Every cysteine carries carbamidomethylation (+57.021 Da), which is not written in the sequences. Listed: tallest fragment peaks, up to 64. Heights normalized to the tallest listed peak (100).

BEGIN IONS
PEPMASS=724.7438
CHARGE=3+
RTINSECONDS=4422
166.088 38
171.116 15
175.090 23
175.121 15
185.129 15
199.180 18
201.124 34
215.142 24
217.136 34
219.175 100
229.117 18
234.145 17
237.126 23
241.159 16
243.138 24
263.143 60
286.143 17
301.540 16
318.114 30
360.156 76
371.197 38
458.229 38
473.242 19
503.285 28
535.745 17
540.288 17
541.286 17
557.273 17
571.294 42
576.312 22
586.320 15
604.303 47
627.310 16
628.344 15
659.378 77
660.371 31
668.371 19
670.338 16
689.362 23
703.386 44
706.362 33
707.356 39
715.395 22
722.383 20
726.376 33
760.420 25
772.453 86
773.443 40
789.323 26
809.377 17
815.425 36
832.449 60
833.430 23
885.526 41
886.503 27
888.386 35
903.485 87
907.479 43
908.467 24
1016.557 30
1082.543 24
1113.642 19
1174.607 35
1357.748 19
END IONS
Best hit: IEQLSPFPFDLLLK[Formyl]EVQK
Reliability: 0.50
Alternative assignments: IEQLSPFPFDLLLKEVQK[Formyl] (confidence 0.40)
Positional isomers that this scan does not fully resolve.
From protein: 2-oxoglutarate dehydrogenase complex component E1 (OGDH, Q02218)
Residues: 930-947
Protein's organism: Homo sapiens
Neutral mass: 2171.210 Da
Fragment assignments (top candidate):
a2: 215.142
b2: 243.138
int PFD: 360.156
b3: 371.197
int PFDL: 473.242
y4: 503.285
int PFDLL: 586.320
y5: 659.378
b6: 668.371
y6: 772.453
b7: 815.425
y7: 885.526
y9: 1113.642
y11: 1357.748

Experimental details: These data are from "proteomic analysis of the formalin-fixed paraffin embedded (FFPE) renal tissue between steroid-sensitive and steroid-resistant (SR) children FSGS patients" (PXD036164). The sample material stems from Homo sapiens. Sample conditions: material: kidney biopsy, formalin-fixed paraffin-embedded; clinical group: focal segmental glomerulosclerosis (children). The peptides come from proteins digested with trypsin. Which instrument and fragmentation? Q Exactive HF and HCD.